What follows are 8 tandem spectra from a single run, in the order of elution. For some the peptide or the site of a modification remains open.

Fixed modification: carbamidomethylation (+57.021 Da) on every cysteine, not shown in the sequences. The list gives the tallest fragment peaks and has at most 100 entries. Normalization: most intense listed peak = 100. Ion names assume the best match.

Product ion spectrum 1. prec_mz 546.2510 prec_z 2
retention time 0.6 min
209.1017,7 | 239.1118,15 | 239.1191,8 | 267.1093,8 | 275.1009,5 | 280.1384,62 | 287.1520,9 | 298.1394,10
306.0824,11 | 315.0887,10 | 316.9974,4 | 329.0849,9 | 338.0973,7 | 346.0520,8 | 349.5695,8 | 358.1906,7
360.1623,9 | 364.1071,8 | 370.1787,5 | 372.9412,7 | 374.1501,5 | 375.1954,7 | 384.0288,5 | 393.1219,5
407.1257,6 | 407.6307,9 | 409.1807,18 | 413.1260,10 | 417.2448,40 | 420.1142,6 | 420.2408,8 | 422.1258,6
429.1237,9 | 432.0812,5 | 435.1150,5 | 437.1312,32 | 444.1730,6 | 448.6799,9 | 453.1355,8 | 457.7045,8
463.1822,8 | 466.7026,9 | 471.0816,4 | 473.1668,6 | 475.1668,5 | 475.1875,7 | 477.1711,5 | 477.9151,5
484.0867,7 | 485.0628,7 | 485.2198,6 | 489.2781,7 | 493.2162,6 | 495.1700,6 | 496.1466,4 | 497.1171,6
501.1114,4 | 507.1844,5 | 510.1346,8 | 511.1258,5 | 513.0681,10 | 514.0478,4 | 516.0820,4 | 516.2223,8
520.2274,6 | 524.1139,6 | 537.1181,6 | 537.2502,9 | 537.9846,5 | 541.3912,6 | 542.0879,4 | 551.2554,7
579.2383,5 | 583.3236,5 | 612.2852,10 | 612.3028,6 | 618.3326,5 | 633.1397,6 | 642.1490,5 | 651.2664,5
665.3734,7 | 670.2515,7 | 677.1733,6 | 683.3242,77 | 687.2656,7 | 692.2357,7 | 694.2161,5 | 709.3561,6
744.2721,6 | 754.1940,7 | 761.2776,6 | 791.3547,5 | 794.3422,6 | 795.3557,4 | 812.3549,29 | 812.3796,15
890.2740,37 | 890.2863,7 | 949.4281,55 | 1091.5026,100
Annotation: {"683.3242": "y7", "280.1384": "b3", "949.4281": "y9", "812.3549": "y8", "409.1807": "b4", "612.2852": "y6", "466.7026": "y9-NH3(2+)", "537.2502": "precursor-H2O(2+)", "551.2554": "b6", "794.3422": "y8-H2O"}
Putative peptide: AAHEAAGN[Deamidated]GHR - 90%
Mods: deamidation on N8 | Elemental formula: C43H66N18O16 | Bonds covered: 5 of 10

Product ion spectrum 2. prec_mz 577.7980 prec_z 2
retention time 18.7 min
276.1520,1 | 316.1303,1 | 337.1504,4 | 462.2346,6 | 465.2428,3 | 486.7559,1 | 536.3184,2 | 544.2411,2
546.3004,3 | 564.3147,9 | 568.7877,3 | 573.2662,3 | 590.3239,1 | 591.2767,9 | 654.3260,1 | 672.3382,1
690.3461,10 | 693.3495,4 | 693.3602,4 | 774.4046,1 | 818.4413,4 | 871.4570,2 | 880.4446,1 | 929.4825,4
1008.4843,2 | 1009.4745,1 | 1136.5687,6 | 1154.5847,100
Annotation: {"1154.5847": "precursor", "690.3461": "y5", "591.2767": "y4", "564.3147": "b5", "462.2346": "y3", "693.3602": "b6", "818.4413": "y6", "337.1504": "b3", "465.2428": "b4", "568.7877": "precursor-H2O(2+)", "546.3004": "b5-H2O", "573.2662": "y4-H2O", "536.3184": "a5", "544.2411": "int(VEWE)", "1008.4843": "b8", "276.1520": "y2", "672.3382": "y5-H2O"}
Putative peptide: [Glu->pyro-Glu]-EPQKVEWEK - 70%

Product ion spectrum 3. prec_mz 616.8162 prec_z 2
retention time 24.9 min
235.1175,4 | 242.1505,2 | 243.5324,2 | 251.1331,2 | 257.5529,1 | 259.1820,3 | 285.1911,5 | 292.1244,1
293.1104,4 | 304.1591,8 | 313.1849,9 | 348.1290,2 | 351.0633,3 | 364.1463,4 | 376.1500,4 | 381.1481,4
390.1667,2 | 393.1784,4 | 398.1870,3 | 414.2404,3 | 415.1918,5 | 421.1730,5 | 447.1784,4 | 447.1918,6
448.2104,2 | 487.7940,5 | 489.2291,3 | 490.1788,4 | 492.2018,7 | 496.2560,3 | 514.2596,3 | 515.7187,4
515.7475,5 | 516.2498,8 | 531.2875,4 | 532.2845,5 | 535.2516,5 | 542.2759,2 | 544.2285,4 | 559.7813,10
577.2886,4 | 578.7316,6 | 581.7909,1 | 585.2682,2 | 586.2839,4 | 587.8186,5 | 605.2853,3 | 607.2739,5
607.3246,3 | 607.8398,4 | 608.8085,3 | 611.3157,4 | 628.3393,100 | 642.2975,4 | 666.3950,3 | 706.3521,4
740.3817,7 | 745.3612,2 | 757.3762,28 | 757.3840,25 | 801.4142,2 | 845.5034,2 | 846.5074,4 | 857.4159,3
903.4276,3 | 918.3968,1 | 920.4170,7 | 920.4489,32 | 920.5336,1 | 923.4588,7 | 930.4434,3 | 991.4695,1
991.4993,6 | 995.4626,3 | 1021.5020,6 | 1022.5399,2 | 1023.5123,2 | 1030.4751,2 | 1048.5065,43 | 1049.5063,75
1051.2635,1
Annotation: {"628.3393": "y5", "1048.5065": "y9", "920.4489": "y7", "757.3840": "y6", "313.1849": "b4", "516.2498": "y9-NH3(2+)", "304.1591": "y2", "285.1911": "a4", "515.7475": "y9-H2O(2+)", "421.1730": "int(GAYE)", "415.1918": "y3-NH3", "293.1104": "int(YE)", "611.3157": "y5-NH3", "531.2875": "y4", "514.2596": "y4-NH3", "605.2853": "b6", "903.4276": "y7-NH3", "242.1505": "b3", "1030.4751": "y9-H2O", "390.1667": "int(YEP)", "801.4142": "b8", "991.4695": "y8"}
Putative peptide: AIGAYEPVQER - 99%
Mods: none | Elemental formula: C54H85N15O18 | Bonds covered: 8 of 10

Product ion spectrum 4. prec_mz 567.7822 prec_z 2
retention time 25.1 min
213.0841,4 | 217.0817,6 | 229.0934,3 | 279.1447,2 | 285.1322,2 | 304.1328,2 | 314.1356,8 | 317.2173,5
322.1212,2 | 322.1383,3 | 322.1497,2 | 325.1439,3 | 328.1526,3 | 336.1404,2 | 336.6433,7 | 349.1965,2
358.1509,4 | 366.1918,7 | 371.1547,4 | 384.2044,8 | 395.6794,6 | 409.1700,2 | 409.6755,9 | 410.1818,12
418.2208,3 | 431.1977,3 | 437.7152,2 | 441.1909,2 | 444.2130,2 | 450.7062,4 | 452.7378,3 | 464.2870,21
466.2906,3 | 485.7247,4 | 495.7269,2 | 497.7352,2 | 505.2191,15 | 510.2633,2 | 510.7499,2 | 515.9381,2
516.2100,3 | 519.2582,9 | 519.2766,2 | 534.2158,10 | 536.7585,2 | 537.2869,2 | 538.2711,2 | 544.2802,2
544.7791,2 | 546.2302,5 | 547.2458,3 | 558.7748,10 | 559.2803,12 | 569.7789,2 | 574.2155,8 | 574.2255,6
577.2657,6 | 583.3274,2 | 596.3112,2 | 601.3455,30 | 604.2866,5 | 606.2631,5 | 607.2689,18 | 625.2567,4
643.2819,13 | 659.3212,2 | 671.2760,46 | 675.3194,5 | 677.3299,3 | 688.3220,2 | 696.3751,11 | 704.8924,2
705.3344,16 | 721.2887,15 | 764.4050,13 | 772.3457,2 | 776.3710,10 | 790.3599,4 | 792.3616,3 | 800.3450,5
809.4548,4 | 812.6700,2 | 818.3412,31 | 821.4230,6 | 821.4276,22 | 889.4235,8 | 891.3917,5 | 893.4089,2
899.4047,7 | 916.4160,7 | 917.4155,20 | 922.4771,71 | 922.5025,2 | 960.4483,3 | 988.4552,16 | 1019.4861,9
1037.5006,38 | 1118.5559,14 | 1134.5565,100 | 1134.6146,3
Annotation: {"1134.5565": "precursor", "922.4771": "y8", "671.2760": "b6", "1037.5006": "y9", "818.3412": "b7", "601.3455": "y5", "821.4276": "y7", "464.2870": "y4", "917.4155": "b8", "988.4552": "b9", "505.2191": "int(GYHF)", "643.2819": "a6", "764.4050": "y6", "559.2803": "precursor-H2O(2+)+i", "534.2158": "b5", "558.7748": "precursor-H2O(2+)", "1019.4861": "y9-H2O", "409.6755": "b7(2+)", "519.2582": "y9(2+)", "384.2044": "int(HFV)", "314.1356": "b3", "899.4047": "b8-H2O", "217.0817": "int(DT)", "800.3450": "b7-H2O", "317.2173": "y3", "358.1509": "int(GYH)", "371.1547": "b4", "213.0841": "b2", "485.7247": "b9-H2O(2+)", "322.1383": "int(TGY)", "960.4483": "a9", "452.7378": "y8-H2O(2+)", "516.2100": "b5-H2O", "285.1322": "int(HF)", "336.1404": "b6(2+)", "510.7499": "y9-NH3(2+)"}
Putative peptide: PDTGYHFVAK - 99%
Mods: none | Elemental formula: C53H75N13O15 | Bonds covered: 9 of 9

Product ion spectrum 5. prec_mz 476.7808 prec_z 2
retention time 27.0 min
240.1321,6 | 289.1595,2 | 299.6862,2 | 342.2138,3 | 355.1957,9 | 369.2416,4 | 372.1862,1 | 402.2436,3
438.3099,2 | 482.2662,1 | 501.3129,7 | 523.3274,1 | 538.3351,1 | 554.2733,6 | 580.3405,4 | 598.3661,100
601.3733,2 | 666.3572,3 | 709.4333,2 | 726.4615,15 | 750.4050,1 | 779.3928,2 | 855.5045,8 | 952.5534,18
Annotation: {"598.3661": "y6", "952.5534": "precursor", "726.4615": "y7", "355.1957": "b3", "855.5045": "y8", "501.3129": "y5", "402.2436": "y4", "289.1595": "y3", "299.6862": "y6(2+)", "709.4333": "y7-NH3"}
Putative peptide: PEKPVLGGR - 99%
Mods: none | Elemental formula: C42H73N13O12 | Bonds covered: 6 of 8

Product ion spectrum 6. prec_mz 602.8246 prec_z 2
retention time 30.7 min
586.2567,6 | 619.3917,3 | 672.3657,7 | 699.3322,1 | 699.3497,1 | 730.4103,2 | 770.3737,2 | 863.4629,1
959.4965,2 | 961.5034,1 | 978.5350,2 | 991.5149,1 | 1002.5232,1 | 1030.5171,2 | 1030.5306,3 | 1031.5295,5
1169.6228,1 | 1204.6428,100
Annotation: {"1204.6428": "precursor", "586.2567": "b5", "619.3917": "y5", "1030.5306": "b9", "770.3737": "b7", "991.5149": "y8", "863.4629": "y7", "699.3497": "b6"}
Putative peptide: GRQEDLAFLR - 90%
Mods: none | Elemental formula: C52H85N17O16 | Bonds covered: 6 of 9

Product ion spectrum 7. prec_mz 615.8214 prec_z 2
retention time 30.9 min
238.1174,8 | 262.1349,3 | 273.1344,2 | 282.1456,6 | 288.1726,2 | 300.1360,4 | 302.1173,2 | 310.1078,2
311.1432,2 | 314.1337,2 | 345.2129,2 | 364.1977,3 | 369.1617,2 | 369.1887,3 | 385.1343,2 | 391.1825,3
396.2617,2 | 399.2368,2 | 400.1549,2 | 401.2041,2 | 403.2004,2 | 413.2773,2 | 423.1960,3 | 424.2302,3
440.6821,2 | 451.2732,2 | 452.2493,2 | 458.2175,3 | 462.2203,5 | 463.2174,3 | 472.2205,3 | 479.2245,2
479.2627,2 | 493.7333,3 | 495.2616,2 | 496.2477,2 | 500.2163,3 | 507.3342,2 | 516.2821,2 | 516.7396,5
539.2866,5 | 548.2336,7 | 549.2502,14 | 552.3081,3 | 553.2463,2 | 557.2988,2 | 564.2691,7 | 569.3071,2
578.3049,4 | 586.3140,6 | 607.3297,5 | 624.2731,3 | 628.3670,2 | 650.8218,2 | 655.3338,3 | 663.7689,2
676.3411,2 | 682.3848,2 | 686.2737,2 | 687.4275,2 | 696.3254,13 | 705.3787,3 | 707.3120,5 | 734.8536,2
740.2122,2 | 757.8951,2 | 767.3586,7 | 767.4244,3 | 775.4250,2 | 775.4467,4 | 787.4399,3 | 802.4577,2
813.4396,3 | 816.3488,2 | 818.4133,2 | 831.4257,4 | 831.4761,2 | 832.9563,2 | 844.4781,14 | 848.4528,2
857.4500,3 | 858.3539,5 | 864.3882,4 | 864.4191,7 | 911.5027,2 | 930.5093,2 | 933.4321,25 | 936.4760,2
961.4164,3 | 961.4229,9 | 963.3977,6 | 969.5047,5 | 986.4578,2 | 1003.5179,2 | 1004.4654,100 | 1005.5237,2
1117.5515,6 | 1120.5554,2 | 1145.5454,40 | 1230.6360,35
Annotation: {"1004.4654": "y10", "1230.6360": "precursor", "933.4321": "y9", "549.2502": "y5", "696.3254": "y6", "238.1174": "int(AS[Dehydrated]P)", "767.3586": "y7", "864.4191": "y8", "1117.5515": "y11", "462.2203": "y4", "969.5047": "b10", "391.1825": "y3", "458.2175": "y9-H2O(2+)", "262.1349": "y2", "493.7333": "y10-H2O(2+)", "403.2004": "int(PAFS)", "986.4578": "y10-H2O", "682.3848": "b7"}
Putative peptide: LIAS[Dehydrated]PAFSAEDK - 90%
Mods: dehydration on S4 | Elemental formula: C56H87N13O18 | Bonds covered: 10 of 11

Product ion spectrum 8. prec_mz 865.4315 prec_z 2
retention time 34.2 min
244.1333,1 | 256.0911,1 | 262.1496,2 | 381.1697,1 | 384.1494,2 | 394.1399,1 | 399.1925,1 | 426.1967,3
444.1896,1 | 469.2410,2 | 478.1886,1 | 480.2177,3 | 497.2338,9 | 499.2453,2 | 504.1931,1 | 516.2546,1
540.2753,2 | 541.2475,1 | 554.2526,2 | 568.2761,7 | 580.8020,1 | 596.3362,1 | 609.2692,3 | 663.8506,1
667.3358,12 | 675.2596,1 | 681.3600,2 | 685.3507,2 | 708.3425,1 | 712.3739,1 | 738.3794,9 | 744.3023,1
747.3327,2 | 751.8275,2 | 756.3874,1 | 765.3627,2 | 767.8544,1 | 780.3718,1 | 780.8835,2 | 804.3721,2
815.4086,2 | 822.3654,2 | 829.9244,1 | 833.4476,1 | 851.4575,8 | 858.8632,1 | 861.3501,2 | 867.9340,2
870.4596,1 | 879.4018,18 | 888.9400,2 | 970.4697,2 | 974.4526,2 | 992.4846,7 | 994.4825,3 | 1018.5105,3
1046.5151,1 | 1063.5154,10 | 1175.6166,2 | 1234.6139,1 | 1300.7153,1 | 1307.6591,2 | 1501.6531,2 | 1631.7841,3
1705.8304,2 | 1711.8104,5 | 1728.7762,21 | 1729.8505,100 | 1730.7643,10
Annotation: {"1729.8505": "precursor", "879.4018": "y9", "667.3358": "b8", "1063.5154": "y11", "738.3794": "b9", "497.2338": "b6", "851.4575": "b10", "992.4846": "y10", "426.1967": "b5", "609.2692": "y5", "480.2177": "y4", "747.3327": "y7-H2O", "469.2410": "a6", "822.3654": "y8", "804.3721": "y8-H2O", "554.2526": "b7", "262.1496": "y2", "765.3627": "y7", "780.3718": "y17(2+)", "708.3425": "y6", "256.0911": "int(S[Dehydrated]GE)", "833.4476": "b10-H2O"}
Putative peptide: VAS[Dehydrated]GEAGLAIGGGVESMSR - 55%; or VASGE[Dehydrated]AGLAIGGGVESMSR - 30%
Localization is not certain.

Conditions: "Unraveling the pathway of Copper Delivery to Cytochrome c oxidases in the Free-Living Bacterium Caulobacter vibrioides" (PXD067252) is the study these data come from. Taxonomy: Caulobacter vibrioides NA1000. Sample details: strain: NA1000; material: whole cells. Proteolysis was carried out with trypsin. Measurements were performed with timsTOF Pro as the instrument.